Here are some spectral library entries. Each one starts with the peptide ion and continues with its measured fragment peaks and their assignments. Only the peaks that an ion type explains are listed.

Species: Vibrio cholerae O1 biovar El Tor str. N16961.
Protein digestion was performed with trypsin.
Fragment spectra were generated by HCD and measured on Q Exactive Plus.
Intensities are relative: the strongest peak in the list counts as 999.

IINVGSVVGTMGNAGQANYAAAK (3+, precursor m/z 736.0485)
101.071=70 Imm-Q
104.053=228 Imm-M
129.102=119 y1-H2O
130.086=97 y1-NH3
147.113=196 y1
186.087=112 NA internal
186.123=185 NV-CO internal
199.180=660 a2
214.118=148 NV internal
218.150=166 y2
227.175=357 b2
228.134=131 IN internal
258.145=89 VGT internal
289.187=205 y3
341.218=497 b3
360.224=206 y4
412.294=91 a4
440.288=115 b4
523.288=162 y5
637.328=258 y6
665.398=140 b7-H2O
683.410=86 b7
708.367=601 y7
782.476=72 b8
819.396=76 y8-NH3
836.424=166 y8
876.421=104 y9-NH3
893.446=999 y9
922.534=78 b10-H2O
964.484=265 y10
1078.526=125 y11
1118.517=106 y12-NH3
1135.547=288 y12
1266.588=77 y13
1424.663=93 y15
Reliability: 99%

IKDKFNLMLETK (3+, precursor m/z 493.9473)
102.055=64 Imm-E
104.053=66 Imm-M
120.081=348 Imm-F
129.102=999 y1-H2O
130.086=131 y1-NH3
147.112=273 y1
230.149=48 y2-H2O
242.186=27 b2
248.159=302 y2
359.191=56 y3-H2O
377.202=47 y3
391.195=24 DKF internal
490.286=147 y4
621.325=177 y5
683.869=113 y11 2+
729.385=66 b6-NH3
734.406=69 y6
746.418=89 b6
848.446=82 y7
990.529=22 b8
995.524=122 y8
1123.604=21 y9
Reliability: 99%

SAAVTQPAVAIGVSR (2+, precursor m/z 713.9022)
101.071=14 Imm-Q
131.081=25 a2
143.118=40 AV-CO internal
159.076=105 b2
171.112=24 AV internal
175.119=29 y1
201.123=25 VT internal
212.103=25 b3-H2O
230.113=382 b3
262.150=20 y2
301.186=96 a4
311.170=26 b4-H2O
329.181=112 b4
339.201=15 PAVA internal
412.218=57 b5-H2O
418.239=62 y4
430.228=46 b5
435.265=23 y9 2+
490.287=19 y10-H2O 2+
531.324=31 y5
540.275=39 b6-H2O
558.287=19 b6
602.360=80 y6
701.428=35 y7
772.465=35 y8
852.493=16 y9-NH3
869.517=999 y9
979.572=12 y10-H2O
980.553=36 y10-NH3
997.576=147 y10
1081.603=21 y11-NH3
1098.623=343 y11
1197.690=29 y12
Reliability: 99%

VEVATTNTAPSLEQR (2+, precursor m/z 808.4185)
102.055=35 Imm-E
143.118=39 VA-CO internal
171.113=107 VA internal
175.118=161 y1
201.123=164 a2
229.117=593 b2
300.155=43 EVA internal
303.178=136 y2
328.185=216 b3
330.166=32 SLE internal
399.223=78 b4
432.222=97 y3
500.267=33 b5
712.357=30 y6-NH3
729.386=999 y6
800.424=343 y7
901.472=246 y8
1015.516=361 y9
1099.544=115 y10-NH3
1116.563=415 y10
1200.592=81 y11-NH3
1217.608=442 y11
1288.638=294 y12
1370.693=40 y13-NH3
1387.711=44 y13
Reliability: 99%